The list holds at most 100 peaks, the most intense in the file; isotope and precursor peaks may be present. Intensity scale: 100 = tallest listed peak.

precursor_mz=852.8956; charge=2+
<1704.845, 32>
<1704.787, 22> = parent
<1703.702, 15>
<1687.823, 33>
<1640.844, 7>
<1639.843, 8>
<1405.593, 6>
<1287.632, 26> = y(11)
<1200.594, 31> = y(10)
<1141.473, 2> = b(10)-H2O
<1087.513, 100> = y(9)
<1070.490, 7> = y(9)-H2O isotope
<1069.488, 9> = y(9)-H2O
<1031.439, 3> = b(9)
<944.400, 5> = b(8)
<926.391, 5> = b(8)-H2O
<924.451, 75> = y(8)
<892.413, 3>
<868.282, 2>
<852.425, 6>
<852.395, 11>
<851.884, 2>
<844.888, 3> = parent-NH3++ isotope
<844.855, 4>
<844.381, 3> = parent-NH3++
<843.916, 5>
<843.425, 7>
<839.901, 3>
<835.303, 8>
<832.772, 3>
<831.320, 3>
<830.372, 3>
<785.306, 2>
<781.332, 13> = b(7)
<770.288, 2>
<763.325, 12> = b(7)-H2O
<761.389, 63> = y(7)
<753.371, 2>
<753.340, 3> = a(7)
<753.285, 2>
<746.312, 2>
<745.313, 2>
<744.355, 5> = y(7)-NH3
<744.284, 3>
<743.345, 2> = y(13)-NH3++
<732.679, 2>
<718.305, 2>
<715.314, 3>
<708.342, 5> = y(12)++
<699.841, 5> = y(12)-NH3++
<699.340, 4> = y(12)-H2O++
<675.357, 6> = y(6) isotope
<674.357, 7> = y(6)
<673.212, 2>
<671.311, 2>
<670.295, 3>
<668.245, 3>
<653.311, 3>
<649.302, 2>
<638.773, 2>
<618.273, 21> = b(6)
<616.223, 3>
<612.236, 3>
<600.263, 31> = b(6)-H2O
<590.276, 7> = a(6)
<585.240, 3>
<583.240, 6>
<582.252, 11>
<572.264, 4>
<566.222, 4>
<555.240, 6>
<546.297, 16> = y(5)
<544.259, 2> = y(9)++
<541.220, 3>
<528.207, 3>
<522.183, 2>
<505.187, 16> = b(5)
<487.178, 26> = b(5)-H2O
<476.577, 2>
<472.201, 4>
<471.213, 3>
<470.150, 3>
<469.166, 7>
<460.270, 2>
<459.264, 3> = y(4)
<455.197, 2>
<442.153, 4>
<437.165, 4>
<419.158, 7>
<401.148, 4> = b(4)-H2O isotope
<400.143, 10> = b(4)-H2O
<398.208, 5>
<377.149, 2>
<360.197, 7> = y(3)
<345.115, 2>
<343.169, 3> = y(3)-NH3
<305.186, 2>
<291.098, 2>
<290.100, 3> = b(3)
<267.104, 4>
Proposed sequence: SDSQSIYYSQSVQGR (prob. 0.99)
Formula: C71H109N21O28 | Matched intensity: 65% | Bond coverage: 10 of 14 | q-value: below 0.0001

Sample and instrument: The protein sample was treated with trypsin for digestion. Which instrument? timsTOF Pro.